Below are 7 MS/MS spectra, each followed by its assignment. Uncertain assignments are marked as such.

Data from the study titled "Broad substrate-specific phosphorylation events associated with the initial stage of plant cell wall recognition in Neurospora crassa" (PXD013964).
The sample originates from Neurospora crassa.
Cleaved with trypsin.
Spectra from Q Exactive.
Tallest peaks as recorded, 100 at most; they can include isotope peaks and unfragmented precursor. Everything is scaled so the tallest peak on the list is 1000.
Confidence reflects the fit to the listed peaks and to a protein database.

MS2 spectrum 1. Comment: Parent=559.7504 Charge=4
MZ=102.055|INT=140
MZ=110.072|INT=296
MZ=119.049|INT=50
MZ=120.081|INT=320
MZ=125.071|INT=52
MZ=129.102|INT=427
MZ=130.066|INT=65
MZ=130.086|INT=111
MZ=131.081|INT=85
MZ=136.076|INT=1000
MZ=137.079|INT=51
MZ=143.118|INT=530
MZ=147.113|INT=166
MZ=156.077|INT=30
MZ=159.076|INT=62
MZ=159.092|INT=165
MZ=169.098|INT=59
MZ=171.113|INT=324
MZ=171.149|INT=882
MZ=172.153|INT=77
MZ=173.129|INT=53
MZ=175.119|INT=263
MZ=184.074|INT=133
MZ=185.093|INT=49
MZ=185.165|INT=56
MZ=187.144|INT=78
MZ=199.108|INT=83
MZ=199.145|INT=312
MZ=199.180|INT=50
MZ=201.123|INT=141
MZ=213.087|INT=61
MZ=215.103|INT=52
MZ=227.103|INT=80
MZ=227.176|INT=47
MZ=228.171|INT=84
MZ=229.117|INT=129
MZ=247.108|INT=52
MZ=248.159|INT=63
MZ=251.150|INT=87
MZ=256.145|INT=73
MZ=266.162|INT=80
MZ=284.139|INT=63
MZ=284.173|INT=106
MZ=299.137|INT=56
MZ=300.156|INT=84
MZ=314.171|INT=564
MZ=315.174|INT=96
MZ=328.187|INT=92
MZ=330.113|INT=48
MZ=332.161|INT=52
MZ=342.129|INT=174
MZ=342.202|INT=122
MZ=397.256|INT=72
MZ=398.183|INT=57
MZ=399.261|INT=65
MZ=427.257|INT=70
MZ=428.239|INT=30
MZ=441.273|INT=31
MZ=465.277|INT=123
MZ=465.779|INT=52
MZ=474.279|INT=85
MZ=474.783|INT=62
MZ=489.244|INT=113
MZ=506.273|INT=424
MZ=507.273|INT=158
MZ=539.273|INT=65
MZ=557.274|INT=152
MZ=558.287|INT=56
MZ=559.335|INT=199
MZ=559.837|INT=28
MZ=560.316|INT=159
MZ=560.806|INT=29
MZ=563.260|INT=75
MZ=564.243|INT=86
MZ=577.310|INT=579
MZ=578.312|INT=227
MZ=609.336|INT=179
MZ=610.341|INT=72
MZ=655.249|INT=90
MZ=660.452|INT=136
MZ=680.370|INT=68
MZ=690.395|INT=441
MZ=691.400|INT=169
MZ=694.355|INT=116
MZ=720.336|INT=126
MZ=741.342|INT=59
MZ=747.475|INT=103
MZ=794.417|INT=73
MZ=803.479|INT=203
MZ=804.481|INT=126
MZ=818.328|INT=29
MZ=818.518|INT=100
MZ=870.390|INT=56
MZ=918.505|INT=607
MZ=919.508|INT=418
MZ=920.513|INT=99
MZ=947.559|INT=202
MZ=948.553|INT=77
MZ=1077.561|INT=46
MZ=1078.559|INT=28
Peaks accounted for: 147.11 y(1); 284.17 y(2); 397.26 y(3); 609.34 y(5); 680.37 y(6); 794.42 y(7); 1077.56 y(9); 539.27 y(9)++; 228.17 b(2); 655.25 b(5); 818.33 b(6); 129.10 y(1)-H2O; 130.09 y(1)-NH3; 266.16 y(2)-H2O; 428.24 b(4)-H3PO4; 557.27 b(5)-H3PO4; 720.34 b(6)-H3PO4; 342.13 internal-PED; 398.18 internal-PWN; 102.06 immonium E; 110.07 immonium H; 136.08 immonium Y; 159.09 immonium W; 137.08 immonium Y 13C; 610.34 y(5) 13C; 1078.56 y(9) 13C
Likeliest peptide: KVS[+79.9663]MEYPEDPWNAPDLHK
Estimated confidence: confident, 98%
Runners-up: none
Formula: C97H143N24O33PS
Explained intensity: 26%
Bonds covered: 10 of 17

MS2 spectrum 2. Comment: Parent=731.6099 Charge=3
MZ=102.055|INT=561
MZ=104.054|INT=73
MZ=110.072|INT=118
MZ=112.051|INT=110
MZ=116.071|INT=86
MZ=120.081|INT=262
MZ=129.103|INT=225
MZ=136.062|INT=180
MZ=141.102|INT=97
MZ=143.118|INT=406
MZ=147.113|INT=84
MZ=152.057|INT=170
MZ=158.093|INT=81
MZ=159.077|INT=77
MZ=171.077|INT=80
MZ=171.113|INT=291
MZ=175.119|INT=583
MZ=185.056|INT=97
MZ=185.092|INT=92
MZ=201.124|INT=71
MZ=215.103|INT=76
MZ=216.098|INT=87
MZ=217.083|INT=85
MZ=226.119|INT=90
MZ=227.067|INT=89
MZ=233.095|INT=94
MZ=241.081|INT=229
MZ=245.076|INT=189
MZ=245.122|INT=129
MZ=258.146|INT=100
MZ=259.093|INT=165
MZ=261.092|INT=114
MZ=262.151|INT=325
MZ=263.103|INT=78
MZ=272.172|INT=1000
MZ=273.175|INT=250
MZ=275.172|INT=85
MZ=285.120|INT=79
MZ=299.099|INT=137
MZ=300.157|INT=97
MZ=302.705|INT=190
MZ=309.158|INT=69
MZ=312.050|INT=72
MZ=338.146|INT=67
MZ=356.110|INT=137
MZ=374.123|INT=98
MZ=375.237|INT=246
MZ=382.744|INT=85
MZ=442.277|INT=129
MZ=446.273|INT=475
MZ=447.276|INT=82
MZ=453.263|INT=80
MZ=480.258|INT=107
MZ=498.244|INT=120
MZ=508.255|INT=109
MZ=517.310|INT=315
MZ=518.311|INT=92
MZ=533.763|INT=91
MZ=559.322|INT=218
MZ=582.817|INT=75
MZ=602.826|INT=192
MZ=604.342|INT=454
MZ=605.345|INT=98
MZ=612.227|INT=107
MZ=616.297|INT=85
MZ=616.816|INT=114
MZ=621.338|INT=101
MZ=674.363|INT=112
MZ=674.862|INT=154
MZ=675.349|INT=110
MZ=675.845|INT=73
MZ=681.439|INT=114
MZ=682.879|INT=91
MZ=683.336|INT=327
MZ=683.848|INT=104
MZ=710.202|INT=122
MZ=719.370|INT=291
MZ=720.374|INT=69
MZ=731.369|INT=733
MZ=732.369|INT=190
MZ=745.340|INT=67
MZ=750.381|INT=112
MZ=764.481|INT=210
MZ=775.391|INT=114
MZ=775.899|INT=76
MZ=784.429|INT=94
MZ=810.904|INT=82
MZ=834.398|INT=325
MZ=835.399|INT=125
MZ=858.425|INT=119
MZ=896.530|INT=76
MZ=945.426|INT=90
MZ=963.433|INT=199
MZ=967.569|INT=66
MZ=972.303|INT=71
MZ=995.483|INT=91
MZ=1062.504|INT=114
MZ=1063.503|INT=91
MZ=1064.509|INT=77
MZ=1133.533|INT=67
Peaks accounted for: 175.12 y(1); 262.15 y(2); 375.24 y(3); 446.27 y(4); 517.31 y(5); 604.34 y(6); 719.37 y(7); 834.40 y(8); 963.43 y(9); 185.09 b(2); 710.20 b(6); 972.30 b(8); 158.09 y(1)-NH3; 245.12 y(2)-NH3; 945.43 y(9)-H2O; 612.23 b(6)-H3PO4; 356.11 internal-DEE-H2O; 374.12 internal-DEE; 102.06 immonium E; 120.08 immonium F; 447.28 y(4) 13C; 518.31 y(5) 13C; 605.35 y(6) 13C; 720.37 y(7) 13C; 835.40 y(8) 13C
Likeliest peptide: SPS[+79.9663]DNEFDEEEDDSAAISR
Estimated confidence: likely, 70%
Runners-up: S[+79.9663]PSDNEFDEEEDDSAAISR, unlikely, 25%
Too few site-determining ions to place the modification firmly.

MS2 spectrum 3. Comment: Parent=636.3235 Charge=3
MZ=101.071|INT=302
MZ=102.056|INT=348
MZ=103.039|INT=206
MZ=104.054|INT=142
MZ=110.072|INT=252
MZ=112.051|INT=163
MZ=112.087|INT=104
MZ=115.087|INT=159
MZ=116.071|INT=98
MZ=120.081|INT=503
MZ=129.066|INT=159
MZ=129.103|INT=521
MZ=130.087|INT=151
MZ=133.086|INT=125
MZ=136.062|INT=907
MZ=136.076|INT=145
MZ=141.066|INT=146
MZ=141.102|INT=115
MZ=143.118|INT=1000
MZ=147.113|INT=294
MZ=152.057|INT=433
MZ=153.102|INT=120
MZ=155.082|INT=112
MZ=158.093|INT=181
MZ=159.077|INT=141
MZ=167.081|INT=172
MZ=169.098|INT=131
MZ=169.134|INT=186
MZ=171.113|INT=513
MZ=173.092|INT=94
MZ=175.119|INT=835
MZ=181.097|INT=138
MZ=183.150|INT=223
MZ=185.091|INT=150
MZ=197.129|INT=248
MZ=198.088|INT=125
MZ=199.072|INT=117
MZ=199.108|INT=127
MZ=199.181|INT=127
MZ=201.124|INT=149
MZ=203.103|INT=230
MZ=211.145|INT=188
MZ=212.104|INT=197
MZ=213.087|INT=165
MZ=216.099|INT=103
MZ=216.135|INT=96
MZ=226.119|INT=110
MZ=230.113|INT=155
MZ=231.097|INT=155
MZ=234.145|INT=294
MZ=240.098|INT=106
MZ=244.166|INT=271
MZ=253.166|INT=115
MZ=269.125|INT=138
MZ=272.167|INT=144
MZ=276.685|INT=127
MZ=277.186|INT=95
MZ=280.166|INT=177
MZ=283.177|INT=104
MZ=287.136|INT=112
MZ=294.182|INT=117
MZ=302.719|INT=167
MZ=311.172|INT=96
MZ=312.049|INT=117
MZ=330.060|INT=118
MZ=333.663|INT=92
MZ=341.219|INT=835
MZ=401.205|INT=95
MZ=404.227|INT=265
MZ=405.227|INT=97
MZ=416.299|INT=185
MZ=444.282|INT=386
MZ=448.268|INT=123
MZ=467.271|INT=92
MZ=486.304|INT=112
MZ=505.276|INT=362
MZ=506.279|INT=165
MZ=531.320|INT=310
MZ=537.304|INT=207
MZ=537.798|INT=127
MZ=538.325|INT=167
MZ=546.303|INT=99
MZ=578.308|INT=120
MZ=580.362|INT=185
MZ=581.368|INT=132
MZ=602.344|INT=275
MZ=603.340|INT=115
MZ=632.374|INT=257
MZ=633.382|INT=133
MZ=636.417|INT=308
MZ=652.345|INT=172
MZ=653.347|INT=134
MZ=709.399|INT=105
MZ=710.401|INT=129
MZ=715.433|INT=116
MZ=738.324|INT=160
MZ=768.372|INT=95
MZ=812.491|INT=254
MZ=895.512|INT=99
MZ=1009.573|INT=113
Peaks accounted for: 147.11 y(1); 234.15 y(2); 444.28 y(4); 531.32 y(5); 602.34 y(6); 715.43 y(7); 812.49 y(8); 171.11 b(2); 401.21 b(4); 129.10 y(1)-H2O; 130.09 y(1)-NH3; 216.14 y(2)-H2O; 895.51 y(9)-H3PO4; 448.27 y(9)-H3PO4++; 1009.57 y(10)-H3PO4; 153.10 b(2)-H2O; 143.12 a(2); 244.17 a(3); 269.13 internal-GTQ-H2O; 287.14 internal-GTQ; 101.07 immonium Q; 102.06 immonium E
Likeliest peptide: AVTEGTQLNT[+79.9663]PLASPLSK
Estimated confidence: confident, 98%
Runners-up: none
Formula: C79H136N21O31P
Explained intensity: 29%
Bonds covered: 9 of 17

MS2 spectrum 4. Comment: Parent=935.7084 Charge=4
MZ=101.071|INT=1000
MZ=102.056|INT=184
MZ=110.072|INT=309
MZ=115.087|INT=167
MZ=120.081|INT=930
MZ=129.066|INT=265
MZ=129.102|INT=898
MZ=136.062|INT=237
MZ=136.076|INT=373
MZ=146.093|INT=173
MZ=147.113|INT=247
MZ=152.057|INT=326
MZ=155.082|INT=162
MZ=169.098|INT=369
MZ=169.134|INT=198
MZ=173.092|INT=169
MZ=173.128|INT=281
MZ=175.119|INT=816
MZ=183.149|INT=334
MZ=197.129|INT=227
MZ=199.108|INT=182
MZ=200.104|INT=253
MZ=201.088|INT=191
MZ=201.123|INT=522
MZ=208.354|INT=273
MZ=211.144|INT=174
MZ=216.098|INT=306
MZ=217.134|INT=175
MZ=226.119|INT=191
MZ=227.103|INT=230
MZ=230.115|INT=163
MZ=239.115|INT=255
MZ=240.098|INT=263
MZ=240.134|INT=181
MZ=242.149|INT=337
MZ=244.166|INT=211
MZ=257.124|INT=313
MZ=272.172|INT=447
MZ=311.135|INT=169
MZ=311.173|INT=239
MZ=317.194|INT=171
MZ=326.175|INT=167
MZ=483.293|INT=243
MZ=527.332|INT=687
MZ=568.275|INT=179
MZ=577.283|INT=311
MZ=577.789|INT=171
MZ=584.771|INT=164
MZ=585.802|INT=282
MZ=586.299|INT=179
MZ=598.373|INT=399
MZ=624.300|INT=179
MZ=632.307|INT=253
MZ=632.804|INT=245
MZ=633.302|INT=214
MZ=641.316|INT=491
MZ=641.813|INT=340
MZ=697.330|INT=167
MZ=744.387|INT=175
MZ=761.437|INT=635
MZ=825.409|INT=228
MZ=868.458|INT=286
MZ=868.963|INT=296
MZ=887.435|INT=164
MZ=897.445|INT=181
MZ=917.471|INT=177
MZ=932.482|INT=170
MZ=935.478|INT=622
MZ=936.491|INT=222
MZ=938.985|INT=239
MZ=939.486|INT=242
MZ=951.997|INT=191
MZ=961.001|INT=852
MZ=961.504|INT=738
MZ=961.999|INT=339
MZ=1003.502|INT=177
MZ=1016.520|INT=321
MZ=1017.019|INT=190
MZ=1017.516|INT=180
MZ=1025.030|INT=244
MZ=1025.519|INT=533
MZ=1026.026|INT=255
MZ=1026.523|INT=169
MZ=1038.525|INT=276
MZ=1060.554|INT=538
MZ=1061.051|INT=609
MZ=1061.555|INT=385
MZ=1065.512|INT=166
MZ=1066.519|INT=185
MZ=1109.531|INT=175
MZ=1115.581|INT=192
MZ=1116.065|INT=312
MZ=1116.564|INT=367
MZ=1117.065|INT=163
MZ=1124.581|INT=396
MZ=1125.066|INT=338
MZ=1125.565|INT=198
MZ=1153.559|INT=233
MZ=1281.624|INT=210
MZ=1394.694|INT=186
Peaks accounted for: 175.12 y(1); 317.19 y(3); 527.33 y(5); 598.37 y(6); 761.44 y(7); 1109.53 y(20)++; 201.12 b(2); 897.45 b(8); 1025.52 b(9); 1153.56 b(10); 577.28 b(10)++; 1281.62 b(11); 641.32 b(11)++; 1394.69 b(12); 868.46 y(16)-H3PO4++; 932.48 y(17)-H3PO4++; 961.00 y(18)-H3PO4++; 1025.03 y(19)-H3PO4++; 1065.51 y(19)-NH3++; 1060.55 y(20)-H3PO4++; 1124.58 y(21)-H3PO4++; 311.17 b(3)-H2O; 568.28 b(10)-H2O++; 632.31 b(11)-H2O++; 173.13 a(2); 1125.57 a(10); 257.12 internal-AQG; 101.07 immonium Q; 110.07 immonium H; 136.08 immonium Y; 577.79 b(10)++ 13C; 632.80 b(11)-H2O++ 13C; 633.30 b(11)-H2O++ 13C2; 641.81 b(11)++ 13C; 868.96 y(16)-H3PO4++ 13C; 961.50 y(18)-H3PO4++ 13C; 962.00 y(18)-H3PO4++ 13C2; 1026.52 b(9) 13C; 1061.05 y(20)-H3PO4++ 13C; 1061.56 y(20)-H3PO4++ 13C2
Likeliest peptide: LSQQTTHTQQQIQAQGQS[+79.9663]YSRPTSTLYAPIAAR
Estimated confidence: unlikely, 35%
Runners-up: LSQQTTHTQQQIQAQGQSYSRPTS[+79.9663]TLYAPIAAR, unlikely, 20%; LSQQTTHTQQQIQAQGQSYS[+79.9663]RPTSTLYAPIAAR, unlikely, 20%; LSQQTTHTQQQIQAQGQSYSRPTST[+79.9663]LYAPIAAR, unlikely, 15%
Too few site-determining ions to place the modification firmly.

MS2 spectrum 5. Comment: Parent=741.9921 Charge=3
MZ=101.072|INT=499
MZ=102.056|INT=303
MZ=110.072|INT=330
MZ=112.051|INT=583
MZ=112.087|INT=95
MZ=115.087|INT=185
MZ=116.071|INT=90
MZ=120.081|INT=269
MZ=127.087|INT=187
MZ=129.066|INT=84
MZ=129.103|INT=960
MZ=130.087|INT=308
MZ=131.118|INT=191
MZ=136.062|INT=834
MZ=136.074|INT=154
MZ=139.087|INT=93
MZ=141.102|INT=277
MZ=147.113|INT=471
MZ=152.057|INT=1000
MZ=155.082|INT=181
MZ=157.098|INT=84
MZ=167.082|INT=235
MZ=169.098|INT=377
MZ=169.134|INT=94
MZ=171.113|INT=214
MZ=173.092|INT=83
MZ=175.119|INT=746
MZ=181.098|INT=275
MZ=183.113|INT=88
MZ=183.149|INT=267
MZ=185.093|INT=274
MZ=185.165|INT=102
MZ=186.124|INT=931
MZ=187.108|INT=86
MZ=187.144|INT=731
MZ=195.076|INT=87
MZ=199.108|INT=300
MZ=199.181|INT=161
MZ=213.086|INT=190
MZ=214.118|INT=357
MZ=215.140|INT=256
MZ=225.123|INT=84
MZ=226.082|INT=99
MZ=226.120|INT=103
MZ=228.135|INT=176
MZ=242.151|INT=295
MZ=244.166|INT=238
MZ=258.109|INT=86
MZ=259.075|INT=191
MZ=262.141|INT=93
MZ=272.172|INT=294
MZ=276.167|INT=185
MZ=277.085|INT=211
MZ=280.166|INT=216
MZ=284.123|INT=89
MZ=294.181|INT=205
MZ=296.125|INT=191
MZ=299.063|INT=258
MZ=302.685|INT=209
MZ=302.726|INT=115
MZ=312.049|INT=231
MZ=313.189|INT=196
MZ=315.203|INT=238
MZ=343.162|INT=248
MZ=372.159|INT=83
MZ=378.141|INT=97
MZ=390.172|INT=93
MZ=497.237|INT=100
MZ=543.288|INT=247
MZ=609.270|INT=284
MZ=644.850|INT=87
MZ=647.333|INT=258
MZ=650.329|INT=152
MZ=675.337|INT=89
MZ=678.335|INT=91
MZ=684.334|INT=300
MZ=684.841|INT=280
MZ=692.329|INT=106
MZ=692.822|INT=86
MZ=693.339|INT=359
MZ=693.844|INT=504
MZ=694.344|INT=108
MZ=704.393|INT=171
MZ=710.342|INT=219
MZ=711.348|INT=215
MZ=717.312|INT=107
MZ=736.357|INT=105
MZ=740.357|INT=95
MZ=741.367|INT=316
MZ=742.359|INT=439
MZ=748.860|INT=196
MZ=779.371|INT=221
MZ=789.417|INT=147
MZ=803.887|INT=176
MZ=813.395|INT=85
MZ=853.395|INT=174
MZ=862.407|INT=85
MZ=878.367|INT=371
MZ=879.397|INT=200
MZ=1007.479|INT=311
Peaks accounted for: 147.11 y(1); 244.17 y(2); 609.27 y(5); 242.15 b(2); 313.19 b(3); 650.33 b(6); 779.37 b(7); 1007.48 b(9); 129.10 y(1)-H2O; 130.09 y(1)-NH3; 157.10 y(3)-H3PO4++; 878.37 y(8)-H3PO4; 225.12 b(2)-NH3; 101.07 immonium Q; 102.06 immonium E; 110.07 immonium H
Likeliest peptide: LQAAHEEVELQAS[+79.9663]EPTS[+79.9663]PK
Estimated confidence: likely, 65%
Runners-up: LQAAHEEVELQAS[+79.9663]EPT[+79.9663]SPK, unlikely, 30%
Too few site-determining ions to place the modification firmly.

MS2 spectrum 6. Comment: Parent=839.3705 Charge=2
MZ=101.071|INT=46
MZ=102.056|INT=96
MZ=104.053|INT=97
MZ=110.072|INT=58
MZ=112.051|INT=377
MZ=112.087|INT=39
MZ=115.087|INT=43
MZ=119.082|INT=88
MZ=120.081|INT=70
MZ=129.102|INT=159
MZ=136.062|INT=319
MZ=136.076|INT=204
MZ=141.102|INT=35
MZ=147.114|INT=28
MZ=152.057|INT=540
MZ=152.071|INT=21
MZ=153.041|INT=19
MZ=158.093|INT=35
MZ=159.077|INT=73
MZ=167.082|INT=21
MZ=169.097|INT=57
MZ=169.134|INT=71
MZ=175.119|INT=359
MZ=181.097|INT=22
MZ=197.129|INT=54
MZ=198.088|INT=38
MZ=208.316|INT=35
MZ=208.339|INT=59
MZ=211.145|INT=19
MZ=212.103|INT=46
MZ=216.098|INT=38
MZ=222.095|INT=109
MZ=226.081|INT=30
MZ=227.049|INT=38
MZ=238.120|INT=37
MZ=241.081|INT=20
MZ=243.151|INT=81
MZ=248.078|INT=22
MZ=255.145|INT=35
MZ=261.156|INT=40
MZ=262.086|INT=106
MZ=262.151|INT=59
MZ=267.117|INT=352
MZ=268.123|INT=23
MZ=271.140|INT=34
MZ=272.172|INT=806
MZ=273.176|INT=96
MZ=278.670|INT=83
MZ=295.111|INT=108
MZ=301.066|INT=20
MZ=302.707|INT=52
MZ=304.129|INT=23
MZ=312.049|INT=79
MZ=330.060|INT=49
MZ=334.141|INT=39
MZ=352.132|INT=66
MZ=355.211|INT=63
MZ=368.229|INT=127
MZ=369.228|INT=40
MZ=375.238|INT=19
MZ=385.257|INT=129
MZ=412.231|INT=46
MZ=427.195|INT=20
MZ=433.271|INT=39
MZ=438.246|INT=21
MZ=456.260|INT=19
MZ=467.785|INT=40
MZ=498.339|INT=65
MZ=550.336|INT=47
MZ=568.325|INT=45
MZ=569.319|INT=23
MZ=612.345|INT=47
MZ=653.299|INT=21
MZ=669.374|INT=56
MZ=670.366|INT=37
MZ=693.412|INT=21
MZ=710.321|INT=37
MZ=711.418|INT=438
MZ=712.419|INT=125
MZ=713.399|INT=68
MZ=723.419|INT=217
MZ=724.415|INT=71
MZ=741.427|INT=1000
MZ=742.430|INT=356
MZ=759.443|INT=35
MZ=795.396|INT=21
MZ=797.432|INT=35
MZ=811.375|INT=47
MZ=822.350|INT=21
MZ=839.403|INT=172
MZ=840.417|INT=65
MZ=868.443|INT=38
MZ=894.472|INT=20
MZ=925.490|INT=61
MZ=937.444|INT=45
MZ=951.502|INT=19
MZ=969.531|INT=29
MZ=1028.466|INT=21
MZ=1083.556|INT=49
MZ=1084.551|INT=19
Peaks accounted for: 175.12 y(1); 272.17 y(2); 653.30 y(5); 710.32 y(6); 811.38 y(7); 295.11 b(2); 352.13 b(3); 158.09 y(1)-NH3; 255.15 y(2)-NH3; 355.21 y(3)-H3PO4; 456.26 y(4)-H3PO4; 612.35 y(6)-H3PO4; 713.40 y(7)-H3PO4; 267.12 a(2); 198.09 internal-GTG-H2O; 216.10 internal-GTG; 101.07 immonium Q; 104.05 immonium M; 112.09 immonium R-NH3; 136.08 immonium Y; 268.12 a(2) 13C; 273.18 y(2) 13C
Likeliest peptide: MYGTGTGAQTGVTT[+79.9663]PR
Estimated confidence: probable, 95%
Runners-up: none
Formula: C66H109N20O27PS
Explained intensity: 28%
Bonds covered: 7 of 15

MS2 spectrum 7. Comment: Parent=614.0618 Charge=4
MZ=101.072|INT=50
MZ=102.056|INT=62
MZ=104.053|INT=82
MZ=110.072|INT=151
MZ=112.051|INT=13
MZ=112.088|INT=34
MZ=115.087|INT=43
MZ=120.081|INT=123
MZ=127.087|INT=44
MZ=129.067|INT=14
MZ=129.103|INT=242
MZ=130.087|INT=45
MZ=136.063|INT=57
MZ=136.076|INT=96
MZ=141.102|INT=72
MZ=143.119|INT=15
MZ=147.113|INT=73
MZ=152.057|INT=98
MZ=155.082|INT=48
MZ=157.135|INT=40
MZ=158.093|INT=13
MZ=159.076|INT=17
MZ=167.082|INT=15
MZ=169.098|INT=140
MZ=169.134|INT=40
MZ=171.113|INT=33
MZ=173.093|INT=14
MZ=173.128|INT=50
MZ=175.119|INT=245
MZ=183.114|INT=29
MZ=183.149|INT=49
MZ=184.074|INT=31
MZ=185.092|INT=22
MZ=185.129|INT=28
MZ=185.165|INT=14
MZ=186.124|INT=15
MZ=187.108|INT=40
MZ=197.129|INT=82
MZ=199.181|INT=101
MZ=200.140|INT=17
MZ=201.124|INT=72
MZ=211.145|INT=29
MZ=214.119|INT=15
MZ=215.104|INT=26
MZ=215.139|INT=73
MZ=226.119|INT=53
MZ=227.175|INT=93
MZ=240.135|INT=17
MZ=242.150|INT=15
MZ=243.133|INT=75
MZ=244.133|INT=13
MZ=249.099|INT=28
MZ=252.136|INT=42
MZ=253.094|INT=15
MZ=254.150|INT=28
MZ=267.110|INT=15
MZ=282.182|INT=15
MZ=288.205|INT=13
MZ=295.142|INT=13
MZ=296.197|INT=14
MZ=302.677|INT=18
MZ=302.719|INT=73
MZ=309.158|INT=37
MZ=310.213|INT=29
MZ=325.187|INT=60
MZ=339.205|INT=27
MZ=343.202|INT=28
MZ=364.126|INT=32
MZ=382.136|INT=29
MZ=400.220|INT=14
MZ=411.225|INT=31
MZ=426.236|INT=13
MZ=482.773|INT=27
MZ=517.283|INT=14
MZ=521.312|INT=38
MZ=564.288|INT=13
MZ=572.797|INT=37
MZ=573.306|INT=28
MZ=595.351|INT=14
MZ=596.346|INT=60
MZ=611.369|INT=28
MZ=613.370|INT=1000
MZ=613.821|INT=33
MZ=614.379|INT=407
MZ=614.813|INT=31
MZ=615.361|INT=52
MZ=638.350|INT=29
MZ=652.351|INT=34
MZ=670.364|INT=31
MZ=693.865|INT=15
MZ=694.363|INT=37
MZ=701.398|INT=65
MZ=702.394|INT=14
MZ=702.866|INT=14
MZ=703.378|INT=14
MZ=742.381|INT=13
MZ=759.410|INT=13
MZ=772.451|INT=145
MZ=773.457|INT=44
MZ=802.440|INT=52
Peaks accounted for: 147.11 y(1); 611.37 y(5); 482.77 y(8)++; 155.08 b(2); 226.12 b(3); 426.24 b(5); 670.36 b(7); 129.10 y(1)-H2O; 130.09 y(1)-NH3; 517.28 y(9)-H3PO4++; 638.35 y(11)-H3PO4++; 702.87 y(12)-H3PO4++; 759.41 y(13)-H3PO4++; 309.16 b(4)-H2O; 521.31 b(6)-H2O; 652.35 b(7)-H2O; 127.09 a(2); 101.07 immonium Q; 102.06 immonium E; 104.05 immonium M; 110.07 immonium H
Likeliest peptide: GPATVLMPAIEIES[+79.9663]PQQHAQKK
Estimated confidence: confident, 99%
Runners-up: none
Formula: C104H174N29O35PS
Explained intensity: 20%
Bonds covered: 7 of 21